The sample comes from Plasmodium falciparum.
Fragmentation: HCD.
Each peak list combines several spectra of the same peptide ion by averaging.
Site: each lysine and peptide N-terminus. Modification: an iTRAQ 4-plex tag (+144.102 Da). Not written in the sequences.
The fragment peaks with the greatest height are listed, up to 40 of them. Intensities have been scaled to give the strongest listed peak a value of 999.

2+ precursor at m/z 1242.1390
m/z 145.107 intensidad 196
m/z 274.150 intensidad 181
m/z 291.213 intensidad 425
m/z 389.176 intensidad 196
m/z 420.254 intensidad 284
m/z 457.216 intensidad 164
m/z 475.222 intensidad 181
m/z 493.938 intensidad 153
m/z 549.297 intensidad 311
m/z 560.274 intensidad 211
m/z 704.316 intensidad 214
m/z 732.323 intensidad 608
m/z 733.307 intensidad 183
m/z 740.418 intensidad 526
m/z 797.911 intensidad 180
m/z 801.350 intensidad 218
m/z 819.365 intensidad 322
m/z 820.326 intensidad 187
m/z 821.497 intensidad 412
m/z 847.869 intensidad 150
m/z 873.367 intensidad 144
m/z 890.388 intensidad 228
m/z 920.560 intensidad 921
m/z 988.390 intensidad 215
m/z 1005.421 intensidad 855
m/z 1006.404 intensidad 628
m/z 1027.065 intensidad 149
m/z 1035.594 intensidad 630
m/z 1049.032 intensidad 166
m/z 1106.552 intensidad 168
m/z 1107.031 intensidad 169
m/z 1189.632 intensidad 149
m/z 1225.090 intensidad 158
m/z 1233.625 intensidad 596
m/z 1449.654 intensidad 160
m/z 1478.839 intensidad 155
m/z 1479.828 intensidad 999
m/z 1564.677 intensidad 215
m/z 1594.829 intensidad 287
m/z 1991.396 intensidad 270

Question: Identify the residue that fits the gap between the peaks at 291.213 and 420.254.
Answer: Gap of 129.041 observed, consistent with residue mass 129.043 for glutamate (E).

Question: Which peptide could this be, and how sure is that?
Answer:
1. ENSQESANGKDDVKEEK (near certain)

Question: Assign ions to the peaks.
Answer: 145.107 [tag ion]; 274.150 [b1]; 291.213 [y1]; 420.254 [y2]; 457.216 [b3-H2O]; 475.222 [b3]; 549.297 [y3]; 560.274 [GKDD internal]; 732.323 [b5]; 740.418 [y9²⁺]; 801.350 [b6-H2O]; 821.497 [y4]; 873.367 [b7-NH3]; 890.388 [b7]; 920.560 [y5]; 1035.594 [y6]; 1233.625 [p-NH3²⁺]; 1479.828 [y9]

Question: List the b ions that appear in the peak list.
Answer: b1, b3, b5 and b7.

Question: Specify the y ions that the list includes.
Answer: y1, y2, y3, y4, y5, y6 and y9.